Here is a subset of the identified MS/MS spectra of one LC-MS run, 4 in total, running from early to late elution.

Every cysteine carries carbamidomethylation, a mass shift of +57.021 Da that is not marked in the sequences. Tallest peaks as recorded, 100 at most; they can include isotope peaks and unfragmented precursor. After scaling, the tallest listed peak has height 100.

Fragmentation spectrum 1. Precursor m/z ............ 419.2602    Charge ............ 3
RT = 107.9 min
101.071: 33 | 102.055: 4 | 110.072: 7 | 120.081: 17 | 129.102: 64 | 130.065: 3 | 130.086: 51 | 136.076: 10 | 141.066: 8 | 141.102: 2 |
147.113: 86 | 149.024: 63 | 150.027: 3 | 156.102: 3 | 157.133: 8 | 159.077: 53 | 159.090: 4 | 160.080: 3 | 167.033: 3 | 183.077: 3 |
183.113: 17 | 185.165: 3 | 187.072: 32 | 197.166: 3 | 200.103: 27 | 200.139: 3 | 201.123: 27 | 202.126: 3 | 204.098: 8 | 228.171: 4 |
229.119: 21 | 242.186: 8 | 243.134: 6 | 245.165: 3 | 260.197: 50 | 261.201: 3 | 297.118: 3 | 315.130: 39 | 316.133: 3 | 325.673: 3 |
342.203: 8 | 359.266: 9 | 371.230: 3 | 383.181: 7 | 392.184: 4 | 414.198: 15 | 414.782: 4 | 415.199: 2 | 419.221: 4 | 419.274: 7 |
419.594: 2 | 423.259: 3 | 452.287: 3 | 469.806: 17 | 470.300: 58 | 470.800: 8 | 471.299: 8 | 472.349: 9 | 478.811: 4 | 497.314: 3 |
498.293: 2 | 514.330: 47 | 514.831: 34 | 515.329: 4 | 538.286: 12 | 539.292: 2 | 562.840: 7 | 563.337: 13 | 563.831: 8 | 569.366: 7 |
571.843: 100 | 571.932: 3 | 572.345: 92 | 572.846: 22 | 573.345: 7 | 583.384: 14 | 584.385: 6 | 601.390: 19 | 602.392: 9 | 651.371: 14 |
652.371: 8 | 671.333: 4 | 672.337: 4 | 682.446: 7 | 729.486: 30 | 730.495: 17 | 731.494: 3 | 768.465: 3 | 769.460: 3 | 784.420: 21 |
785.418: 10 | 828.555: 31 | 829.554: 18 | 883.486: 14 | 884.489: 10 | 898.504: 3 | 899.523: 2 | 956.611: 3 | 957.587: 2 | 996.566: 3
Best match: LDAQVKELVLK - almost certain, 99%
Monoisotopic mass: 1254.7547 Da; Explained intensity: 78%
Matched peaks:
* 571.843 = y10++
* 572.345 = y10++ M+1
* 147.113 = y1
* 129.102 = y1-H2O
* 470.300 = y8-NH3++
* 159.077 = internal DA-CO
* 130.086 = y1-NH3
* 260.197 = y2
* 514.330 = y9++
* 315.130 = internal DAQ
* 514.831 = y9++ M+1
* 101.071 = imm. Q
* 187.072 = internal DA
* 828.555 = y7
* 729.486 = y6
* 201.123 = a2
* 200.103 = internal AQ
* 572.846 = y10++ M+2
* 784.420 = b7
* 229.119 = b2
* 601.390 = y5
* 829.554 = y7 M+1
* 469.806 = y8-H2O++
* 730.495 = y6 M+1
* 414.198 = internal DAQV
* 583.384 = y5-H2O
* 785.418 = b7 M+1
* 472.349 = y4
* 602.392 = y5 M+1
* 359.266 = y3
* 471.299 = y8-NH3++ M+2
* 470.800 = y8-NH3++ M+1
* 242.186 = y2-H2O
* 342.203 = internal ELV
* 562.840 = y10-H2O++
* 573.345 = y10++ M+3
* 584.385 = y5-H2O M+1
* 243.134 = internal EL
* 478.811 = y8++
* 515.329 = y9++ M+2
* 414.782 = y7++
* 102.055 = imm. E
* 228.171 = internal VK
* 956.611 = y8
* 261.201 = y2 M+1
* 316.133 = internal DAQ M+1
* 160.080 = internal DA-CO M+1
* 371.230 = internal KEL
* 731.494 = y6 M+2
* 996.566 = b9
* 202.126 = a2 M+1
* 415.199 = internal DAQV M+1

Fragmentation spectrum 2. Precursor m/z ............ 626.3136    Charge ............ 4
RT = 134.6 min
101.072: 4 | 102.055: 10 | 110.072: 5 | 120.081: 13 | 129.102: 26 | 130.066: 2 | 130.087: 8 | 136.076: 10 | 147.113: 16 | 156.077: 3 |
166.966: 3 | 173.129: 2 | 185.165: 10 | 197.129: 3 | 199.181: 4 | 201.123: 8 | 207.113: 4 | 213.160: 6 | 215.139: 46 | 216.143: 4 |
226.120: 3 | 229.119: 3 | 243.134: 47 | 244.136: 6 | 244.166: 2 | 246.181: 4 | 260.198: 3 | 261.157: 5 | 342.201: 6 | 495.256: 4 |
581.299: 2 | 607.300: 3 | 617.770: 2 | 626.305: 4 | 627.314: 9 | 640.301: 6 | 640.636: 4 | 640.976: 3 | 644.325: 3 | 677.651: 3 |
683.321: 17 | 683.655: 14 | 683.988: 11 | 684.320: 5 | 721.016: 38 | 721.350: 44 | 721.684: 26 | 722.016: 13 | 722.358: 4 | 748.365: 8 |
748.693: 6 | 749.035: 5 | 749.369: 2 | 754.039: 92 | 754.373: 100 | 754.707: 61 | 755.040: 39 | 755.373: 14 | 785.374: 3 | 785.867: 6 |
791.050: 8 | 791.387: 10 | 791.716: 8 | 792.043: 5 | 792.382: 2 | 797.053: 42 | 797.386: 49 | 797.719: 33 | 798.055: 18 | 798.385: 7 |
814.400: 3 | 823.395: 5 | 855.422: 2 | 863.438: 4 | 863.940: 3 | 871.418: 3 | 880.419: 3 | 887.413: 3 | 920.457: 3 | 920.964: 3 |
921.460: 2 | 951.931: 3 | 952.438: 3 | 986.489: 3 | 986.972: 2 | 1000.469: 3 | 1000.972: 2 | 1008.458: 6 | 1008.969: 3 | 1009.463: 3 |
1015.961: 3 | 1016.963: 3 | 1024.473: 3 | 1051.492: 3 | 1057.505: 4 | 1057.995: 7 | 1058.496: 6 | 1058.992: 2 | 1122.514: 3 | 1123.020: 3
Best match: IEVLEEELRLARDANSENCNK - highly likely, 90%
Monoisotopic mass: 2501.2180 Da; Explained intensity: 75%
Matched peaks:
* 754.373 = y19+++ M+1
* 754.039 = y19+++
* 754.707 = y19+++ M+2
* 797.386 = y20+++ M+1
* 243.134 = b2
* 215.139 = a2
* 721.350 = y18+++ M+1
* 797.053 = y20+++
* 755.040 = y19+++ M+3
* 721.016 = y18+++
* 797.719 = y20+++ M+2
* 129.102 = y1-H2O
* 721.684 = y18+++ M+2
* 798.055 = y20+++ M+3
* 683.321 = y17+++
* 147.113 = y1
* 683.655 = y17+++ M+1
* 722.016 = y18+++ M+3
* 683.988 = y17+++ M+2
* 185.165 = internal VL-CO
* 102.055 = imm. E
* 130.087 = y1-NH3
* 201.123 = internal EV-CO
* 342.201 = b3
* 244.136 = b2 M+1
* 640.301 = y16+++
* 213.160 = internal VL
* 684.320 = y17+++ M+3
* 261.157 = y2
* 216.143 = a2 M+1
* 640.636 = y16+++ M+1
* 640.976 = y16+++ M+2
* 229.119 = internal EV
* 1015.961 = y17-NH3++
* 1024.473 = y17++

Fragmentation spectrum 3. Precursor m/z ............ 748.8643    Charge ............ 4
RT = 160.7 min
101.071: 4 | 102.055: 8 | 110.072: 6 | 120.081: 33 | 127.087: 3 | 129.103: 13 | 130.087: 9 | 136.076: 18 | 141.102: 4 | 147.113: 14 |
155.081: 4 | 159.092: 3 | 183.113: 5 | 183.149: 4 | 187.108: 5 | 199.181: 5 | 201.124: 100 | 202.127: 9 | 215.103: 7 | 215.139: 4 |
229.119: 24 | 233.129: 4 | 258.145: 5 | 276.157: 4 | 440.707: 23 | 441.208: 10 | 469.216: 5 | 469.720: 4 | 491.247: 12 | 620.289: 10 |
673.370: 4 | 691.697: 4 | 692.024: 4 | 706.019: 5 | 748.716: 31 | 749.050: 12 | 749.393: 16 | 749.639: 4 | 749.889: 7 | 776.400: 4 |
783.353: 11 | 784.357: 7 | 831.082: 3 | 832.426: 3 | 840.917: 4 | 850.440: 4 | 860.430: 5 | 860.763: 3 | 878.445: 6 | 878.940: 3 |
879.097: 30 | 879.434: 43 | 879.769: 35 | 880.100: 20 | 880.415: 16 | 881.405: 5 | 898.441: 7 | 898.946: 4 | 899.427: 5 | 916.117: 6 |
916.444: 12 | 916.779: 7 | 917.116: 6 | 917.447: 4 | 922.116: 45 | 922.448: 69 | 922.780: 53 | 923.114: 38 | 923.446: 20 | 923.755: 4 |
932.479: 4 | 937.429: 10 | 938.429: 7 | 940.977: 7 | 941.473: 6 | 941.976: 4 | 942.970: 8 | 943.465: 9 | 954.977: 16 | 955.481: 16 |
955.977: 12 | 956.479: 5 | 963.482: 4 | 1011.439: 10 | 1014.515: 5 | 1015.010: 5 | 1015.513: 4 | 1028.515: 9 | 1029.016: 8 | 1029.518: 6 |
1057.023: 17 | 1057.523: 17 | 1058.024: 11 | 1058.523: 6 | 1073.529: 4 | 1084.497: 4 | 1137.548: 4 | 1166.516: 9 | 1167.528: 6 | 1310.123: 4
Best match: DLEGSYYLRQERDGLLFGPYESQEK - almost certain, 99%
Monoisotopic mass: 2991.4250 Da; Explained intensity: 71%
Matched peaks:
* 201.124 = a2
* 922.448 = y23+++ M+1
* 922.780 = y23+++ M+2
* 922.116 = y23+++
* 879.434 = y22+++ M+1
* 923.114 = y23+++ M+3
* 879.769 = y22+++ M+2
* 120.081 = imm. F
* 879.097 = y22+++
* 229.119 = b2
* 440.707 = y7++
* 880.100 = y22+++ M+3
* 136.076 = imm. Y
* 1057.523 = b18++ M+1
* 1057.023 = b18++
* 954.977 = b16++
* 955.481 = b16++ M+1
* 147.113 = y1
* 129.103 = y1-H2O
* 491.247 = y4
* 955.977 = b16++ M+2
* 1058.024 = b18++ M+2
* 783.353 = y6
* 620.289 = y5
* 937.429 = y8
* 441.208 = y7++ M+1
* 202.127 = a2 M+1
* 1028.515 = b17++
* 130.087 = y1-NH3
* 102.055 = imm. E
* 1029.016 = b17++ M+1
* 784.357 = y6 M+1
* 938.429 = y8 M+1
* 898.441 = b15++
* 1058.523 = b18++ M+3
* 1029.518 = b17++ M+2
* 469.216 = y8++
* 258.145 = y2-H2O
* 956.479 = b16++ M+3
* 155.081 = internal GP
* 1084.497 = y9
* 898.946 = b15++ M+1
* 101.071 = imm. Q
* 276.157 = y2
* 469.720 = y8++ M+1
* 127.087 = internal GP-CO
* 831.082 = y20+++

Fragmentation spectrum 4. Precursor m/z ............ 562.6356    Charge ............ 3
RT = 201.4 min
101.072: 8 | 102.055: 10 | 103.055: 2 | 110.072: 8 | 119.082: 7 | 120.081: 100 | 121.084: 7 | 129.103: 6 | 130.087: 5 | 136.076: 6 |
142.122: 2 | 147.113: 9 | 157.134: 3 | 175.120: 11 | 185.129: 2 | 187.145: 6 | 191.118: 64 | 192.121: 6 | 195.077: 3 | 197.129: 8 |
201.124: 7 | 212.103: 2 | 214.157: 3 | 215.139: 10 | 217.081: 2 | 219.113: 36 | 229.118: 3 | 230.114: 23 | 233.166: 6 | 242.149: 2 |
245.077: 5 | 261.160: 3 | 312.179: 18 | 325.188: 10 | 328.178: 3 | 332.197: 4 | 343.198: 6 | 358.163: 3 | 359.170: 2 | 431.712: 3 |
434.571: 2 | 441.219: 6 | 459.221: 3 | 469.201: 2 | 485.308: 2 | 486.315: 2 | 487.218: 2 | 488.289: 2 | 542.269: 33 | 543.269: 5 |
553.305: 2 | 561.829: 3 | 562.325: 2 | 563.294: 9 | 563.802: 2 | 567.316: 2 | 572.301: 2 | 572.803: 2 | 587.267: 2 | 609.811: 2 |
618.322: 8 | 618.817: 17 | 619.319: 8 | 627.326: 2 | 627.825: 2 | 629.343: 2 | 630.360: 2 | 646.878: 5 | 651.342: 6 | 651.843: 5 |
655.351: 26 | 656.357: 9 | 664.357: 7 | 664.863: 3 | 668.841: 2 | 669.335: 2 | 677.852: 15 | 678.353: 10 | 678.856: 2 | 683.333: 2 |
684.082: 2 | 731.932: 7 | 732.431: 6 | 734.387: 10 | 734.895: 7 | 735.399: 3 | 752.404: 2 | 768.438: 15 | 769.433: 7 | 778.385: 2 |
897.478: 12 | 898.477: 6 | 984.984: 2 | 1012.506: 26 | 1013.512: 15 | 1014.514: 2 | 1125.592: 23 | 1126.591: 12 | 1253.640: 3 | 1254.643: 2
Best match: AFLTQLDELLTEHR - almost certain, 99%
Monoisotopic mass: 1684.8784 Da; Explained intensity: 81%
Matched peaks:
* 120.081 = imm. F
* 191.118 = a2
* 219.113 = b2
* 542.269 = y4
* 1012.506 = y8
* 655.351 = y5
* 230.114 = internal TQ
* 1125.592 = y9
* 312.179 = y2
* 618.817 = y10-NH3++
* 1013.512 = y8 M+1
* 768.438 = y6
* 677.852 = y11++
* 1126.591 = y9 M+1
* 897.478 = y7
* 175.120 = y1
* 678.353 = y11++ M+1
* 102.055 = imm. E
* 215.139 = internal LT
* 325.188 = internal LTQ-H2O
* 734.387 = y12++
* 656.357 = y5 M+1
* 618.322 = y10-H2O++
* 619.319 = y10-NH3++ M+1
* 110.072 = imm. H
* 101.072 = imm. Q
* 197.129 = internal LT-H2O
* 121.084 = imm. F M+1
* 734.895 = y12++ M+1
* 201.124 = internal LD-CO
* 441.219 = y3
* 233.166 = internal FL-CO
* 343.198 = internal LTQ
* 898.477 = y7 M+1
* 192.121 = a2 M+1
* 187.145 = internal LT-CO
* 245.077 = internal DE
* 543.269 = y4 M+1
* 332.197 = b3
* 358.163 = internal LDE
* 328.178 = y5++
* 229.118 = internal LD
* 1253.640 = y10
* 735.399 = y12++ M+2
* 214.157 = internal QL-CO
* 261.160 = internal FL
* 242.149 = internal QL
* 669.335 = y11-NH3++
* 1254.643 = y10 M+1
* 627.326 = y10++
* 212.103 = internal TQ-H2O
* 1014.514 = y8 M+2
* 627.825 = y10++ M+1
* 668.841 = y11-H2O++
* 217.081 = internal DE-CO
* 678.856 = y11++ M+2

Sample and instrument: The analysed material came from Homo sapiens. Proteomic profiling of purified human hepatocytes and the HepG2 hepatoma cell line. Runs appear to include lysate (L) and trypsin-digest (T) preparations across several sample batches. Conditions of this sample: method: Q Exactive, LC-MS/MS. Digested with trypsin. Ions fragmented via HCD.